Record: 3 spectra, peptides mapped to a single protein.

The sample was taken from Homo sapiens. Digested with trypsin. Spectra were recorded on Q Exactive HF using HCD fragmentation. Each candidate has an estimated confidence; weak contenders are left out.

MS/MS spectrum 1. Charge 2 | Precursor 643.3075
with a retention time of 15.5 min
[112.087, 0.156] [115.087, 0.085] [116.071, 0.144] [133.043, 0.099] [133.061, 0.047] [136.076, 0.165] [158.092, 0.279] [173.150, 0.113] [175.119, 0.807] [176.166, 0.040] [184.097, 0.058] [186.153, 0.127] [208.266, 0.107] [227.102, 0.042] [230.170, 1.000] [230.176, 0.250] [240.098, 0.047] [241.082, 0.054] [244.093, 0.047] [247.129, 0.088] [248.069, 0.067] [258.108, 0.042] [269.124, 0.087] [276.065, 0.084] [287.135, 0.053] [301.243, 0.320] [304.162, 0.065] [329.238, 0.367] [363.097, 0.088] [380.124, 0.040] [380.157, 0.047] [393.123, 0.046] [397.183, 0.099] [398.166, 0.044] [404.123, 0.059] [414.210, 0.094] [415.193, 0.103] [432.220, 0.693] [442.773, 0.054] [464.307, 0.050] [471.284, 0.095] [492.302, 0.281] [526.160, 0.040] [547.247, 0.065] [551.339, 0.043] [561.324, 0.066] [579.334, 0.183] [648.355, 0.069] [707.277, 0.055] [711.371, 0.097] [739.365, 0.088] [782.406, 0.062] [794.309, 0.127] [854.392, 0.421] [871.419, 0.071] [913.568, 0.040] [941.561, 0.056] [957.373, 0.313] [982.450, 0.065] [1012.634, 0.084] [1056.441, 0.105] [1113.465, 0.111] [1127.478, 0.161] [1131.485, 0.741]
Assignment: [+229.1629]-VYSC[+57.0215]DQER
Match confidence: secure, 99%
What each peak is:
230.170	tag ion
175.119	y1
432.220	y3
854.392	b5
329.238	b1
301.243	a1
957.373	y7
492.302	b2
158.092	y1-NH3
579.334	b3
136.076	imm Y
112.087	imm R-NH3
794.309	y6
415.193	y3-NH3
133.043	imm C(cam)
711.371	a4
414.210	y3-H2O
739.365	b4
363.097	internal SC[+57.0215]D
276.065	internal C[+57.0215]D
248.069	internal SC[+57.0215]
561.324	b3-H2O
304.162	y2
547.247	y4
982.450	b6
404.123	internal C[+57.0215]DQ
707.277	y5
287.135	y2-NH3
464.307	a2
240.098	internal QE-H2O
244.093	internal DQ
551.339	a3
258.108	internal QE
526.160	internal YSC[+57.0215]D

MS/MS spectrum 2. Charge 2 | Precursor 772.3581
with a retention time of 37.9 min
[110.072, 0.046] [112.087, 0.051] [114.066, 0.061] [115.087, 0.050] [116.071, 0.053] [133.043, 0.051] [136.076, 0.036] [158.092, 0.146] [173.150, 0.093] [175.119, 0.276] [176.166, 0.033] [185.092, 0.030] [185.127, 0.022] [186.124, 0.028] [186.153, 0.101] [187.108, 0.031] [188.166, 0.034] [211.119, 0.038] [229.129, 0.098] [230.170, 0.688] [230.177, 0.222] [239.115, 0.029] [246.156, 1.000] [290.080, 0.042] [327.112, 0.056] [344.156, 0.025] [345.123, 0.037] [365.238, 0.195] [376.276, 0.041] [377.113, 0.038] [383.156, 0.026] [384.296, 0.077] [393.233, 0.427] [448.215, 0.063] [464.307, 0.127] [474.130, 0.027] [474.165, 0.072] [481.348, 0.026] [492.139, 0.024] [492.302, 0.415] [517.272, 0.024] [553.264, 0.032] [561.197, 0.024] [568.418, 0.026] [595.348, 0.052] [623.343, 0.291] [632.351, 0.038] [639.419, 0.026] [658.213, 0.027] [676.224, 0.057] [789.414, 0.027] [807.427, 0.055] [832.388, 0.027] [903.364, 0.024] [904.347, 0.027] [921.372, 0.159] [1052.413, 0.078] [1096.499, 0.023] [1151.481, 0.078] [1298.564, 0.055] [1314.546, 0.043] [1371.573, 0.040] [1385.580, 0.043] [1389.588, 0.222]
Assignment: [+229.1629]-YVMPSC[+57.0215]ESDAR
Match confidence: secure, 99%
What each peak is:
246.156	y2
230.170	tag ion
393.233	b1
492.302	b2
623.343	b3
175.119	y1
365.238	a1
921.372	y8
158.092	y1-NH3
464.307	a2
229.129	y2-NH3
1052.413	y9
1151.481	y10
474.165	internal PSC[+57.0215]E
448.215	y4
676.224	internal PSC[+57.0215]ESD
327.112	internal PSC[+57.0215]-H2O
1298.564	b9
807.427	b5
595.348	a3
112.087	imm R-NH3
133.043	imm C(cam)
290.080	internal C[+57.0215]E
377.113	internal SC[+57.0215]E
345.123	internal PSC[+57.0215]
136.076	imm Y
185.092	internal PS
789.414	b5-H2O
904.347	y8-NH3
344.156	y3-NH3
561.197	internal PSC[+57.0215]ES
903.364	y8-H2O
492.139	internal C[+57.0215]ESD
1096.499	b7

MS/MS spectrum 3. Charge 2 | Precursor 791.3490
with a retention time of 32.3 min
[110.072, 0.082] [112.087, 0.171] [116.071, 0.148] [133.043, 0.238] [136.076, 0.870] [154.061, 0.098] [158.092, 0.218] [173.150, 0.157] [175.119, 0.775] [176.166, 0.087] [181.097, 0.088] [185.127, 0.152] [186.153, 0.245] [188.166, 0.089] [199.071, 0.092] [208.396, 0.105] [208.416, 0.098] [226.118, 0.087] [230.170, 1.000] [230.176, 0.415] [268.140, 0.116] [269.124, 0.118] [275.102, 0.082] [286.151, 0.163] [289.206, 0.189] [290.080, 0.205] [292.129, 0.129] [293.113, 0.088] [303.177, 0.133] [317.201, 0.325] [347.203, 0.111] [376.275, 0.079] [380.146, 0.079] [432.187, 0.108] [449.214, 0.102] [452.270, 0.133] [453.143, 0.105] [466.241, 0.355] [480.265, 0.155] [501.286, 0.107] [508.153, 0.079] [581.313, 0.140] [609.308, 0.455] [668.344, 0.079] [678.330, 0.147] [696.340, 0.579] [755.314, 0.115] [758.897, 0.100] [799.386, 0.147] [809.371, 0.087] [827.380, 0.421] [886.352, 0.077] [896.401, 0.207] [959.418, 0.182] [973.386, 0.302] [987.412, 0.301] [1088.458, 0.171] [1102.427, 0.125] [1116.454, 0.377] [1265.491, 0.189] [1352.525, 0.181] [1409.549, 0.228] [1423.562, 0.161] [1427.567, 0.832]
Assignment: [+229.1629]-SYESMC[+57.0215]EYQR
Match confidence: secure, 99%
What each peak is:
230.170	tag ion
136.076	imm Y
175.119	y1
696.340	b4
609.308	b3
827.380	b5
1116.454	b7
466.241	y3
317.201	b1
973.386	y7
987.412	b6
133.043	imm C(cam)
158.092	y1-NH3
290.080	internal C[+57.0215]E
289.206	a1
1265.491	y9
959.418	a6
112.087	imm R-NH3
1088.458	a7
286.151	y2-NH3
480.265	b2
799.386	a5
678.330	b4-H2O
581.313	a3
303.177	y2
452.270	a2
292.129	internal YQ
1102.427	y8
755.314	y5
453.143	internal C[+57.0215]EY
449.214	y3-NH3
293.113	internal YE
809.371	b5-H2O
275.102	internal YE-H2O
668.344	a4
508.153	internal ESMC[+57.0215]
380.146	internal YES
886.352	y6

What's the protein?
SPARC-related modular calcium-binding protein 1 (SMOC1, Q9H4F8).

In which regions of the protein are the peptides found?
SYESMCEYQR (62-71), VYSCDQER (224-231), YVMPSCESDAR (287-297).

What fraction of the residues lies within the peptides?
Coverage 7% (29/434 residues).